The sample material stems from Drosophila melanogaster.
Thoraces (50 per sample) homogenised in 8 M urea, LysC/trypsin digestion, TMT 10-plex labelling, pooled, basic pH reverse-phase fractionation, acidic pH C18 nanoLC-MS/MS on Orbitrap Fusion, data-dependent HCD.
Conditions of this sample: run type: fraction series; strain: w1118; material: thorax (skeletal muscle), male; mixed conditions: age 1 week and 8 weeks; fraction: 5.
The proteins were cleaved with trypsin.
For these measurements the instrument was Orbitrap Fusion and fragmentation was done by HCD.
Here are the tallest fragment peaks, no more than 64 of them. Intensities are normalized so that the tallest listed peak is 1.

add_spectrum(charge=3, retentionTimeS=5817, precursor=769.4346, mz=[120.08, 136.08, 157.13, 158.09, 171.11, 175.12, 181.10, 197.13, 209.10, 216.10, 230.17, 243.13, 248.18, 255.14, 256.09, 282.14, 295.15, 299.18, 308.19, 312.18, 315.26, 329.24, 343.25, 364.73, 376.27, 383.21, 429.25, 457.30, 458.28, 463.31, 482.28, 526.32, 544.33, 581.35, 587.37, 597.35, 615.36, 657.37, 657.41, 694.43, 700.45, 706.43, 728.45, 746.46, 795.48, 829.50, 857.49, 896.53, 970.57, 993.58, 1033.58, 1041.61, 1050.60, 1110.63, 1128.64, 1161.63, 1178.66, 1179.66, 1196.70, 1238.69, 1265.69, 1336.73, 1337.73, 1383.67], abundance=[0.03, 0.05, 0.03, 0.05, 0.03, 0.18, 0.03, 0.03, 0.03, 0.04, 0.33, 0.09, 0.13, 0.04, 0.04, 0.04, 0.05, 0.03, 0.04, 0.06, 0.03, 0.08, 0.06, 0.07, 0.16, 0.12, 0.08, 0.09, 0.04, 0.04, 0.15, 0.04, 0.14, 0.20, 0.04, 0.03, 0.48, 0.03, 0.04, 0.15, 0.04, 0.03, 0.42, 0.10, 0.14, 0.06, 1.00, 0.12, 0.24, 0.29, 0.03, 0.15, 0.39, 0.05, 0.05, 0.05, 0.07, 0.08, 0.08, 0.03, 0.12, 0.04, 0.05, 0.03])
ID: (tmt)-VQSALELASQGPTTLVVAHR 99%
Modifications: a TMT 6/10/11-plex tag on the N-terminus
Formula: C98[13C]4H173N28[15N]O31
Monoisotopic mass: 2305.2957 Da
Intensity explained: 82%
Backbone bonds with an ion: 19 of 19
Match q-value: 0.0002
Neutral mass: 2305.282 Da
Order not shown by the fragments: none
Labelled peaks: 857.49 = b6 | 615.36 = b4 | 728.45 = b5 | 1050.60 = y10 | 230.17 = cleaved tag | 993.58 = y9 | 970.57 = b7 | 581.35 = y5 | 175.12 = y1 | 482.28 = y4 | 1041.61 = b8 | 694.43 = y6 | 795.48 = y7 | 544.33 = b3 | 1265.69 = y12 | 383.21 = y3 | 896.53 = y8 | 457.30 = b2 | 243.13 = int(LE) | 329.24 = b1 | 1179.66 = y11 M+1 | 1178.66 = y11 | 829.50 = a6 | 312.18 = y2 | 1337.73 = y13 M+1 | 1161.63 = y11-NH3 | 1110.63 = b9-H2O | 1128.64 = b9 | 295.15 = y2-NH3 | 158.09 = y1-NH3 | 1336.73 = y13 | 526.32 = b3-H2O | 700.45 = a5 | 216.10 = int(QS) | 587.37 = a4 | 597.35 = b4-H2O | 171.11 = int(VA) | 1238.69 = b10-H2O | 209.10 = int(AH) | 1033.58 = y10-NH3